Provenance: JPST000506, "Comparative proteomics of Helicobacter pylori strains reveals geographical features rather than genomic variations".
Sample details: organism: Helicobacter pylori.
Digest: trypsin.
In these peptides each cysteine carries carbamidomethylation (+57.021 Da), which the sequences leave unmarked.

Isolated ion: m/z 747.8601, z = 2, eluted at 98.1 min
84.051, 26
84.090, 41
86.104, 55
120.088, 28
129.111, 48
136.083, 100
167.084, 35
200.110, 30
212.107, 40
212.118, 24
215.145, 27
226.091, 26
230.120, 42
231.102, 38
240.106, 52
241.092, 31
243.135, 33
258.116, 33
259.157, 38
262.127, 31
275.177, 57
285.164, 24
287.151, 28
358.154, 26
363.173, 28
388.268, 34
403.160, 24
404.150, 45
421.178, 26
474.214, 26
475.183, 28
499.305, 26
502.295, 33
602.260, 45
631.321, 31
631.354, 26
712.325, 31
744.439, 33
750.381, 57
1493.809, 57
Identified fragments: 275.177 y3, 388.268 y4, 502.295 y5, 631.354 y6, 744.439 y7, 258.116 b2, 421.178 b3, 240.106 b2-18, 241.092 b2-17, 403.160 b3-18, 404.150 b3-17, 474.214 b4-18, 475.183 b4-17, 602.260 b5-18, 230.120 a2, 285.164 int(NLG), 363.173 int(YAQ)
Peptide matches: {"QEYAQMLENLGAK": "very strong, 99%"}
Molecular formula: C64H103N17O22S; Error: -8.5 ppm; Share of listed intensity explained: 40%; Bonds covered: 7 of 12; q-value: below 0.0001; Protein match: DNA ligase (ligA, O25336); Species: Helicobacter pylori; Neutral mass: 1493.706 Da; Order not shown by the fragments: Q1-E2, A4-M6, G11-K13